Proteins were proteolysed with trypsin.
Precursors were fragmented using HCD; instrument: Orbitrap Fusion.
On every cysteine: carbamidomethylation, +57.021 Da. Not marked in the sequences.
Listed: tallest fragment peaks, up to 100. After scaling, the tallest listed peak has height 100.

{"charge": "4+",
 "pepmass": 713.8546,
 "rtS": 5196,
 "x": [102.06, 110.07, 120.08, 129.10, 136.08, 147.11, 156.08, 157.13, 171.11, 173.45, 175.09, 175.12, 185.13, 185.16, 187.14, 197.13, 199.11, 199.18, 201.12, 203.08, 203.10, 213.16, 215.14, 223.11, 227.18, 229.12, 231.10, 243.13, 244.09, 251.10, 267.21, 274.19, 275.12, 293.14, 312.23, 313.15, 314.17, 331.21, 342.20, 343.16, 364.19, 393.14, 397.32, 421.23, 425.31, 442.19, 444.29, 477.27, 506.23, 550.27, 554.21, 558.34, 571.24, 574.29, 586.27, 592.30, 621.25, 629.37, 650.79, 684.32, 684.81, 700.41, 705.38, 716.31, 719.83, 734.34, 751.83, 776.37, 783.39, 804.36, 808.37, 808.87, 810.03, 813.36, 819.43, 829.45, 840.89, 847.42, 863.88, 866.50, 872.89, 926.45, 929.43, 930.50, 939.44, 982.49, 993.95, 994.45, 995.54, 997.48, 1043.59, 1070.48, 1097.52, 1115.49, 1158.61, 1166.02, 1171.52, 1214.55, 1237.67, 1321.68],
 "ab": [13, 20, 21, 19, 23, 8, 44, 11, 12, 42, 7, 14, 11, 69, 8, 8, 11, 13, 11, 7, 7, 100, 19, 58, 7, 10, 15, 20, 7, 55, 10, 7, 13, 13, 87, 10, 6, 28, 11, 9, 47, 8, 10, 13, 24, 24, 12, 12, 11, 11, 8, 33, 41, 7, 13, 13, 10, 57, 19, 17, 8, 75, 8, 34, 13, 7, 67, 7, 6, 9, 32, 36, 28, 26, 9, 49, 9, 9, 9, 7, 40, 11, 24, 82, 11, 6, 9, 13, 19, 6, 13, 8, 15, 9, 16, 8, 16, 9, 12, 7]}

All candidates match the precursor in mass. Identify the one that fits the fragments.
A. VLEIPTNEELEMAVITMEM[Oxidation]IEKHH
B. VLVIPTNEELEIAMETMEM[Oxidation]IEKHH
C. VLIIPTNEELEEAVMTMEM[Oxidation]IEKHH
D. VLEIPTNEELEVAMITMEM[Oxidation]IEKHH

B, VLVIPTNEELEIAMETMEM[Oxidation]IEKHH. Matched fragment ions of the b and y series: 10 for A, 25 for B, 9 for C and 10 for D.

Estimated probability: 0.90
Alternative assignments: VLVIPTNEELEIAMETM[Oxidation]EMIEKHH (0.10)
Peak annotations (first sequence): 156.08 = y1 +H; 293.14 = y2 +H; 421.23 = y3 +K; 550.27 = y4 +E; 939.44 = y7 +EM[Oxidation]I; 1070.48 = y8 +M; 1171.52 = y9 +T; 586.27 = y9^2; 650.79 = y10^2 +E; 716.31 = y11^2 +M; 751.83 = y12^2 +A; 808.37 = y13^2 +I; 872.89 = y14^2 +E; 929.43 = y15^2 +L; 993.95 = y16^2 +E; 1115.49 = y18^2 +NE; 1166.02 = y19^2 +T; 1214.55 = y20^2 +P; 810.03 = y20^3; 213.16 = b2 +VL; 312.23 = b3 +V; 425.31 = b4 +I; 866.50 = b8; 995.54 = b9 +E; 1237.67 = b11 +LE; 275.12 = y2-H2O; 719.83 = y12-CH4SO^2; 776.37 = y13-CH4SO^2; 840.89 = y14-CH4SO^2; 863.88 = y14-H2O^2; 185.16 = a2; 397.32 = a4; 313.15 = int. PTN; 314.17 = int. EIA; 442.19 = int. PTNE; 571.24 = int. PTNEE; 684.32 = int. PTNEEL; 102.06 = E immonium; 110.07 = H immonium; 808.87 = y13^2 iso1; 994.45 = y16^2 iso1
Another precursor seems to contribute: SYLIDLNYDITEAANIGVR [z=3] - 175.12 = y1; 251.10 = b2; 274.19 = y2; 331.21 = y3; 364.19 = b3; 444.29 = y4; 477.27 = b4; 558.34 = y5; 592.30 = b5; 629.37 = y6; 700.41 = y7; 705.38 = b6; 819.43 = b7; 829.45 = y8; 930.50 = y9; 982.49 = b8; 1043.59 = y10; 1097.52 = b9; 1158.61 = y11; 1321.68 = y12